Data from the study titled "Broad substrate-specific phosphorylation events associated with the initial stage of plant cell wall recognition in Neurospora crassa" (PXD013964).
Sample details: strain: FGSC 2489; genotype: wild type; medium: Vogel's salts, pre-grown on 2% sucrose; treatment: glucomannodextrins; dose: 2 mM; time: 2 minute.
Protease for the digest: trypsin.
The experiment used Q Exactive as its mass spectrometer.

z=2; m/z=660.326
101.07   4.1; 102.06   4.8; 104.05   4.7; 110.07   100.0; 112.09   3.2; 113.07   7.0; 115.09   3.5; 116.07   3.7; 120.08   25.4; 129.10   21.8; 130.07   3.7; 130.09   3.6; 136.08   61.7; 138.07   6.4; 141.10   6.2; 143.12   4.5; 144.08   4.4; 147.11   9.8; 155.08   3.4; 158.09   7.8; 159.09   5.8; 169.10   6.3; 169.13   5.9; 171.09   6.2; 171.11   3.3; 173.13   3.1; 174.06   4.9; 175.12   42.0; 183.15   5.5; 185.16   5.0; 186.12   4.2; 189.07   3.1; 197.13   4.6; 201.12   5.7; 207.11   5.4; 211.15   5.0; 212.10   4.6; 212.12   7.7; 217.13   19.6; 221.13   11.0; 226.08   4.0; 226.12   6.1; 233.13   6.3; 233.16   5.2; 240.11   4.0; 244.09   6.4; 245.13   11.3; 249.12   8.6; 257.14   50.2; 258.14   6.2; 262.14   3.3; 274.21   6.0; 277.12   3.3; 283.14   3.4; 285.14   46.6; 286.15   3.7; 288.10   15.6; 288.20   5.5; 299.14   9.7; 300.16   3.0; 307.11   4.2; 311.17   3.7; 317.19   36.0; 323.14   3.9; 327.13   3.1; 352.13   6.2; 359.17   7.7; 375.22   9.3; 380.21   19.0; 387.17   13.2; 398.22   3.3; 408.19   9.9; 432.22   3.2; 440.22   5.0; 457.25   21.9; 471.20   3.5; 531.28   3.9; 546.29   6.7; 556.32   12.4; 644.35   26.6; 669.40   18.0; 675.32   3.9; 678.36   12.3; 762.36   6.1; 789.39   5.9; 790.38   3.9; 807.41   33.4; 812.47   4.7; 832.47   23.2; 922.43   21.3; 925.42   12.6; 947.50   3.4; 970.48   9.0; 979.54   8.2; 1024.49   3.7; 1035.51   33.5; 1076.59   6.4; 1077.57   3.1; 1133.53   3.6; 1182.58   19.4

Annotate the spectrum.
175.12 = y1, 317.19 = y3, 432.22 = y4, 678.36 = y6, 807.41 = y7, 922.43 = y8, 1035.51 = y9, 1182.58 = y10, 285.14 = b2, 398.22 = b3, 158.09 = y1-NH3, 300.16 = y3-NH3, 789.39 = y7-H2O, 790.38 = y7-NH3, 380.21 = b3-H2O, 257.14 = a2, 249.12 = internal EF-CO, 277.12 = internal EF, 102.06 = E immonium, 110.07 = H immonium, 112.09 = R-NH3 immonium, 120.08 = F immonium

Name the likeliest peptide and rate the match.
- HFIDEFVDAAR, 0.99

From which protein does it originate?
Phosphatidylethanolamine N-methyltransferase (chol-1, Q7SAJ6), residues 640 to 650.